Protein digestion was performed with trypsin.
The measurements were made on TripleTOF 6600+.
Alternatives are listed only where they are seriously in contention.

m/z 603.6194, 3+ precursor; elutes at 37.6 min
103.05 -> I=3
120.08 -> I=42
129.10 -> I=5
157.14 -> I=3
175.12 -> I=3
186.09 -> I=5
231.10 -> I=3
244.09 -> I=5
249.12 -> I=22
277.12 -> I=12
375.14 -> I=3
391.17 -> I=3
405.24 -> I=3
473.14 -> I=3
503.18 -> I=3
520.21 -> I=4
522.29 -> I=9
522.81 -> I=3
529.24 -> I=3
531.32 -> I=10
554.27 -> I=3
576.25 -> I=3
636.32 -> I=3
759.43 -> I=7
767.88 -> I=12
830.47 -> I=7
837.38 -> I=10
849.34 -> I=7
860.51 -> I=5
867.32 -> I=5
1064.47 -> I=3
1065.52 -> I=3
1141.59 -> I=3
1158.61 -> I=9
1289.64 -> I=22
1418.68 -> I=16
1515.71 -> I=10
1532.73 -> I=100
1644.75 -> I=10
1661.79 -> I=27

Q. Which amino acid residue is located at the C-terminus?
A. Residue: arginine (R).

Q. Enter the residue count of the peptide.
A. It contains 14 residues.

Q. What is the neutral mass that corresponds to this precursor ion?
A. 1807.836 Da, calculated as (m/z − 1.00728) × 3.

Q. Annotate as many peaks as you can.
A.
| m/z | ion |
|---|---|
| 175.12 | y1 +R |
| 405.24 | y6^2 |
| 522.29 | y8^2 +SF |
| 1158.61 | y9 +D |
| 1289.64 | y10 +M |
| 1418.68 | y11 +E |
| 1532.73 | y12 +N |
| 1661.79 | y13 +E |
| 277.12 | b2 +FE |
| 520.21 | b4 +NE |
| 1141.59 | y9-NH3 |
| 636.32 | y10-H2O^2 |
| 1515.71 | y12-NH3 |
| 1644.75 | y13-NH3 |
| 503.18 | b4-NH3 |
| 249.12 | a2 |
| 244.09 | int. EN |
| 120.08 | immonium F |

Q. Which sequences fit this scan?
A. FENEMDSFFALFRR
Confidence: 99%

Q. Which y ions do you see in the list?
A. y1, y6, y8, y9, y10, y11, y12 and y13.

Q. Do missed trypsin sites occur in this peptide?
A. Count: 1. Location: after R13.

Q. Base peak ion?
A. m/z 1532.73 is due to y12, that is, the last 12 residues (NEMDSFFALFRR), charge 1+.